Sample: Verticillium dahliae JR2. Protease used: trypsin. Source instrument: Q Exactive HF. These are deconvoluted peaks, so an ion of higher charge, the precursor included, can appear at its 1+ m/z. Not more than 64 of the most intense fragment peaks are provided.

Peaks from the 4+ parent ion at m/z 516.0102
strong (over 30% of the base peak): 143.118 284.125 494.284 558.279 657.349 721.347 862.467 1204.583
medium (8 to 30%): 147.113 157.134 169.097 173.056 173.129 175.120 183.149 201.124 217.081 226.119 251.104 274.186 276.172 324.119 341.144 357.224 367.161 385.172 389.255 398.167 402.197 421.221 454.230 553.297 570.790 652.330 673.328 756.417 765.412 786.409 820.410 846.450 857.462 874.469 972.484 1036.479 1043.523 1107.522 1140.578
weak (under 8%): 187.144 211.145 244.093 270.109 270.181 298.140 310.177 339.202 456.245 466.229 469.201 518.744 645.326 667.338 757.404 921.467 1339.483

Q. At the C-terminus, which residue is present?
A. The residue is arginine (R).

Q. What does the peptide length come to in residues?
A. It has 18 residues.

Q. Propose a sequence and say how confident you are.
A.
#1 FKIPQDGAPADTVYHM[Oxidation]VR [high, 99%]

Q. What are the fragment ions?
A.
657.349	y5-64
721.347	y5
284.125	int(PAD)
558.279	y4
1204.583	y10
494.284	y4-64
972.484	y8-64
226.119	int(GAP)
341.144	int(PQD)
385.172	int(PADT)
389.255	b3
857.462	b8
175.120	y1
1107.522	y9
1043.523	y9-64
276.172	b2
756.417	y6-64
357.224	y3-64
1140.578	b11
421.221	y3
402.197	y10^3+
454.230	int(IPQD)
820.410	y6
398.167	int(PQDG)
786.409	b7
1036.479	y8
274.186	y2
570.790	b11^2+
339.202	int(IPQ)
921.467	y7
469.201	int(PQDGA)
518.744	y8^2+
244.093	int(DGA)